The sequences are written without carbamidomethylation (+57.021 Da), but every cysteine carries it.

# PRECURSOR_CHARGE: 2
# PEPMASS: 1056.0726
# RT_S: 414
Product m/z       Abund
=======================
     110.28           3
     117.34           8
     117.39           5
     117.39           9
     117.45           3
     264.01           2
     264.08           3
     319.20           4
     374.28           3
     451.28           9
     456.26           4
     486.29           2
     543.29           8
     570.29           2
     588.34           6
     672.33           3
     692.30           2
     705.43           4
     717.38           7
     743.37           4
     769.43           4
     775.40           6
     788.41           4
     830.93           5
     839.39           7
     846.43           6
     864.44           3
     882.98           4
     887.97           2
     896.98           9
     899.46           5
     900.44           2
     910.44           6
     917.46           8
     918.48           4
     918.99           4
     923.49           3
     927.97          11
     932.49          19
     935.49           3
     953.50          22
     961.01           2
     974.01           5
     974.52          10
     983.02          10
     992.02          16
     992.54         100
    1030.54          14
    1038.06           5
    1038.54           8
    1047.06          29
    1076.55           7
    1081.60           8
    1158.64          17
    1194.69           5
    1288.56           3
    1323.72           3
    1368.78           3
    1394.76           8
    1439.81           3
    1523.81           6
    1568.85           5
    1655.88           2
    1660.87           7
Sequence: KKGHHEAEIKPLAQ[Deamidated]SHATK (confidence 50%) or KKGHHEAELKPLAQ[Deamidated]SHATK (confidence 50%)
The sequence fits with Ile and with Leu.
Observed mass: 2110.131 Da
Peaks accounted for (top candidate): 319.20 is y3 | 451.28 is b4 | 456.26 is y4 | 543.29 is y5 | 588.34 is b5 | 672.33 is y6 | 717.38 is b6 | 743.37 is y7 | 788.41 is b7 | 830.93 is y15++ | 887.97 is b16-H2O++ | 896.98 is b16++ | 899.46 is y16++ | 917.46 is b8 | 923.49 is b17-H2O++ | 927.97 is y17++ | 932.49 is b17++ | 935.49 is y9-H2O | 953.50 is y9 | 974.01 is b18-H2O++ | 974.52 is b18-H2O++ 13C | 983.02 is b18++ | 992.02 is y18++ | 1030.54 is b9 | 1047.06 is parent-H2O++ | 1081.60 is y10 | 1158.64 is b10 | 1194.69 is y11 | 1323.72 is y12 | 1368.78 is b12 | 1394.76 is y13 | 1439.81 is b13 | 1523.81 is y14 | 1568.85 is b14 | 1655.88 is b15 | 1660.87 is y15

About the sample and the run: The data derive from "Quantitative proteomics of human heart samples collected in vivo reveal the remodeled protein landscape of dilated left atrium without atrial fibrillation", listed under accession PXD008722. Source organism: Homo sapiens. Experimental condition: material: right atrium biopsy; clinical group: mitral valve regurgitation; fraction: 5. Proteolysis: trypsin. Spectra from Q Exactive, fragmentation method HCD.